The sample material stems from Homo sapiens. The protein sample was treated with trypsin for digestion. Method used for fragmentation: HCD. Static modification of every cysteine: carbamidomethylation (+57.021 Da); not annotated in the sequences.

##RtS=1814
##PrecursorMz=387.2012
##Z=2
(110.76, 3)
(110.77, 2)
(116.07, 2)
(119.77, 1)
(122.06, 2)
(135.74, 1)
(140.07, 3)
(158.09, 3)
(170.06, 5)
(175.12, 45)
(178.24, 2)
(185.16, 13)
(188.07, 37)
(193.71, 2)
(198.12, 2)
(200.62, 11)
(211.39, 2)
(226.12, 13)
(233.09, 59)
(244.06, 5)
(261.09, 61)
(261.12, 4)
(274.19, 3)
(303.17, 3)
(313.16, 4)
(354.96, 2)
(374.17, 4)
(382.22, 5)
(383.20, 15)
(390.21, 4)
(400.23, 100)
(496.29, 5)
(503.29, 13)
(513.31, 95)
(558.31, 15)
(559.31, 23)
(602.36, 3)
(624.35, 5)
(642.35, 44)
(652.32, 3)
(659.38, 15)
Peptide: MELPQR, very strong
PTMs: none
Chemical formula: C32H56N10O10S
Share of listed intensity explained: 72%
Bonds covered: 5 of 5
Protein: Multifunctional procollagen lysine hydroxylase and glycosyltransferase LH3 (PLOD3, O60568)
Position in protein: 474-479
Neutral mass: 772.388 Da
Order taken from the database: none
Assignments: y1-NH3+ at 158.09 | y1+ at 175.12 | internal PQ-CO at 198.12 | internal PQ at 226.12 | a2+ at 233.09 | b2+ at 261.09 | y2+ at 303.17 | b3+ at 374.17 | y3-H2O+ at 382.22 | y3-NH3+ at 383.20 | y3+ at 400.23 | y4-NH3+ at 496.29 | y4+ at 513.31 | y5-H2O+ at 624.35 | y5+ at 642.35